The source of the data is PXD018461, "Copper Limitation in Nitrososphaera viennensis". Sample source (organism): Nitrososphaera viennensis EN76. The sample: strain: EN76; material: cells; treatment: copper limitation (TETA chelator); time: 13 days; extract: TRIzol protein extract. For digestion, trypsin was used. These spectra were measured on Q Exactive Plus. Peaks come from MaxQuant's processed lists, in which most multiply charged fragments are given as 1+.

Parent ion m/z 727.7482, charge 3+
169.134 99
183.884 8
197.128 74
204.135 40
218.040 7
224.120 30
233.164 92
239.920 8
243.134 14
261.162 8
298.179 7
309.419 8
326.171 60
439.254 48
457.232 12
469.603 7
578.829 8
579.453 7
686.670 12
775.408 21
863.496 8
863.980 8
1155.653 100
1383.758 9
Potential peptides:
1. FIPVELVDLPGLIKGAWEGK	90%
Mods: none | Formula: C105H165N23O27 | Calculated monoisotopic mass: 2180.2245 Da | Precursor mass error: -0.8 ppm | Share of listed intensity explained: 56% | Protein match: Putative GTP binding protein (NVIE_006170, A0A060HHK9) | Taxon: Nitrososphaera viennensis | Observed mass: 2180.223 Da | Stretches of unproven order: F1-I2, P3-V7, D8-L9, P10-I13, K14-E18, G19-K20
Peak identities: {"204.135": "y2", "775.408": "y7", "1155.653": "y11", "1383.758": "y13", "261.162": "b2", "233.164": "a2", "326.171": "PVE internal", "439.254": "IPVE internal", "457.232": "ELVD internal"}